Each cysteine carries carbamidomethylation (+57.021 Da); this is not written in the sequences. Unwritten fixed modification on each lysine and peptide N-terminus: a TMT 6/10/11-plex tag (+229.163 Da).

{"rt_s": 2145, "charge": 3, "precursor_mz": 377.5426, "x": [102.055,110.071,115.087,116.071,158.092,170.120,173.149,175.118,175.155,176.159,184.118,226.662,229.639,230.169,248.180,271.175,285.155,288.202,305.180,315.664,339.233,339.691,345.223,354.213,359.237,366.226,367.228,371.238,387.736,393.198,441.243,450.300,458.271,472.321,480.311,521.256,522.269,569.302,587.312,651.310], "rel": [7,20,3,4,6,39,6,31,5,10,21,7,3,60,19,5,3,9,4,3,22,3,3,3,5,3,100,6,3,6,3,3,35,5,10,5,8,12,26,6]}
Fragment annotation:
175.118	y1
288.202	y2
522.269	y4
651.310	y5
367.228	b1
184.118	b1++
480.311	b2
305.180	b3++
158.092	y1-NH3
271.175	y2-NH3
371.238	y3-CH4SO
458.271	y4-CH4SO
587.312	y5-CH4SO
339.691	b4-H2O++
339.233	a1
102.055	Imm-E
110.071	Imm-H
230.169	intact tag
Best candidate: HIESM(+15.99)IR
P(correct): 99%
Modifications: oxidation on M5; Elemental formula: C45[13C]4H84N13[15N]O14S; Theoretical neutral mass: 1129.6117 Da; Cleavages seen: 5 of 6; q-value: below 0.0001; Taxon: Mus musculus

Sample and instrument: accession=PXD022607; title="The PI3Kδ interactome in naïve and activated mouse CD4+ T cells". Sampled organism(s): Mus musculus. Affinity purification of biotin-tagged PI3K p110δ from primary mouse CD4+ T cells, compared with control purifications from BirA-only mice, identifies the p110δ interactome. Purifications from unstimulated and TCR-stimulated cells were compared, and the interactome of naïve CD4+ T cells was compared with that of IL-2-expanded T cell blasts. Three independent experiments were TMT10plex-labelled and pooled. Experimental condition: material: CD4+ T cell blasts; extract: streptavidin affinity purification; mixed: p110δ-AviTag vs control pull-down, unstimulated vs TCR-stimulated. Digestion protease: trypsin. Data were collected with HCD fragmentation on Q Exactive Plus.